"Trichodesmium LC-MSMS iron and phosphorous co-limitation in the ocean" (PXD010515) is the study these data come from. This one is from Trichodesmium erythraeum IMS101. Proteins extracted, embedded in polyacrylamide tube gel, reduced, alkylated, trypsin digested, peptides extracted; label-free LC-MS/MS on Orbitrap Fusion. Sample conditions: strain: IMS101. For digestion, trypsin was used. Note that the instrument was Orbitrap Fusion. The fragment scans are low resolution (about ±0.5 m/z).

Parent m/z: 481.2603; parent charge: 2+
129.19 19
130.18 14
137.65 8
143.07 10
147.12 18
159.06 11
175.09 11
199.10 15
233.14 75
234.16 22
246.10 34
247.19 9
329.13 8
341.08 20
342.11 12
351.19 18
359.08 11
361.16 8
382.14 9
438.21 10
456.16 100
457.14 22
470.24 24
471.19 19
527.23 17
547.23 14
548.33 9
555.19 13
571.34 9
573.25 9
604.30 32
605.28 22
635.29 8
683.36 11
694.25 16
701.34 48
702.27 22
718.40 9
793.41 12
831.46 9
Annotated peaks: 147.12 y1 +K, 246.10 y2 +V, 361.16 y3 +D, 547.23 y4 +W, 604.30 y5 +G, 701.34 y6 +P, 351.19 y6^2, 683.36 y6-H2O, 233.14 a2, 573.25 a5, 159.06 Imm-W, 702.27 y6 isotope
Leading candidate: FLPGWDVK (prob. 99%)
PTMs: none | Formula: C48H68N10O11 | Monoisotopic mass: 960.5069 Da | Intensity explained: 39% | Protein: Glycosyltransferase (GlcNAc) (Tery_1934, Q113Y5) | Residues: 98-105 | Species: Trichodesmium erythraeum